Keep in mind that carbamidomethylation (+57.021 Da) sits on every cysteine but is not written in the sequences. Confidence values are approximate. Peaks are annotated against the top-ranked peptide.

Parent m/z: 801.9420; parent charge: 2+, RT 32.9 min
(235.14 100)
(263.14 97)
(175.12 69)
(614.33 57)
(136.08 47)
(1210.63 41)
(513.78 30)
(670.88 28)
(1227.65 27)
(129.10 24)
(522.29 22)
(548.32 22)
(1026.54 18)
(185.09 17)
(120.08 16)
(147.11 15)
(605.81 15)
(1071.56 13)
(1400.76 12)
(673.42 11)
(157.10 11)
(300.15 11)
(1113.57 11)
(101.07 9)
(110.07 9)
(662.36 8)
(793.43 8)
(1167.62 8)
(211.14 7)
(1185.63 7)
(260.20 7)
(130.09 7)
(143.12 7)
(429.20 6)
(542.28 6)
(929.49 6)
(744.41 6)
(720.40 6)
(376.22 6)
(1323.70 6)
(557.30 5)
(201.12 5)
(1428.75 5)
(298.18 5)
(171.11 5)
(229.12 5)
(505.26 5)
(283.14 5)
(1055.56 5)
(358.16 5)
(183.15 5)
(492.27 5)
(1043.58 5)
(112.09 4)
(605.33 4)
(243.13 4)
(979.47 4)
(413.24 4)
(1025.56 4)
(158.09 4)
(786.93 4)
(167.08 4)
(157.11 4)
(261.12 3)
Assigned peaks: a2 (235.14); b2 (263.14); y1 (175.12); y11(2+) (614.33); imm(Y) (136.08); y11-NH3 (1210.63); y9-NH3(2+) (513.78); y12(2+) (670.88); y11 (1227.65); y9(2+) (522.29); y4 (548.32); y9-NH3 (1026.54); int PS (185.09); y11-NH3(2+) (605.81); a13 (1400.76); int PS-CO (157.10); y10-NH3 (1113.57); imm(Q) (101.07); y12-NH3(2+) (662.36); parent-NH3(2+) (793.43); int LP (211.14); y8-NH3 (929.49); y6-NH3 (744.41); y13(2+) (720.40); b3 (376.22); y12-NH3 (1323.70); y10-NH3(2+) (557.30); b13 (1428.75); int LPS (298.18); int PGQ (283.14); b10 (1055.56); int LP-CO (183.15); y9 (1043.58); imm(R-NH3) (112.09); y11-H2O(2+) (605.33); y1-NH3 (158.09); int PS-H2O (167.08); y1-H2O (157.11); int PY (261.12)
Candidates, best first:
  YVLPSPGQGRPYIR, 0.90
Molecular formula: C74H115N21O19
Precursor mass error: +1.0 ppm
Share of listed intensity explained: 79%
Cleavages seen: 6 of 13
Protein match: Xin actin-binding repeat-containing protein 1 (Xirp1, O70373)
Location: 809-822
Precursor neutral mass: 1601.869 Da
Residues the ladder does not order: P4-S5, P6-R10, P11-I13

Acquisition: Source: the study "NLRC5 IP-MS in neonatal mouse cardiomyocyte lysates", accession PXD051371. Taxon: Mus musculus. The protein sample was treated with trypsin for digestion. MS2 spectra: HCD, acquired on Q Exactive HF.